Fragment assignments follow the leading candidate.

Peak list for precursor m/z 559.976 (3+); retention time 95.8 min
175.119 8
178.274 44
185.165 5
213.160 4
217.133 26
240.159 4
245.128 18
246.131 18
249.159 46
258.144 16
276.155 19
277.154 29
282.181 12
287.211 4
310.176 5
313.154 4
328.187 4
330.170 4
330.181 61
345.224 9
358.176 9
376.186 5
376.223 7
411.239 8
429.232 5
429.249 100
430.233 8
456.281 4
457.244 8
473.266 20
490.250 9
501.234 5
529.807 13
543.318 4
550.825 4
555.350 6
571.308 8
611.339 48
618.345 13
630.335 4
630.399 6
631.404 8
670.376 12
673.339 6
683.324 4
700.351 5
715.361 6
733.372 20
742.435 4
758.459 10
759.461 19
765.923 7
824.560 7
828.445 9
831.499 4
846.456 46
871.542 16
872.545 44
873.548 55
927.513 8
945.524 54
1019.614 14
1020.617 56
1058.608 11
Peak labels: 258.144 [y2-H2O+], 276.155 [y2+], 310.176 [int(D[Dehydrated]LV)], 328.187 [int(VLD)], 330.181 [a3+], 358.176 [b3+], 376.223 [int(LVY)], 429.249 [a4+], 456.281 [int(VLDK)], 457.244 [b4+], 473.266 [y8++], 490.250 [y4+], 529.807 [y9++], 611.339 [y10++], 618.345 [y5+], 715.361 [y6-H2O+], 733.372 [y6+], 765.923 [y13++], 828.445 [y7-H2O+], 846.456 [y7+], 927.513 [y8-H2O+], 945.524 [y8+], 1058.608 [y9+]
Putative peptide: FD[Dehydrated]LVYLVLDKVDEK (prob. 80%) or something else (prob. 20%)

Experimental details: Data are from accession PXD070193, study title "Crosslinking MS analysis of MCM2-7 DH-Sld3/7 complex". Source organism: Saccharomyces cerevisiae. Protease used: trypsin. Measurements were performed with Orbitrap Fusion Lumos as the instrument.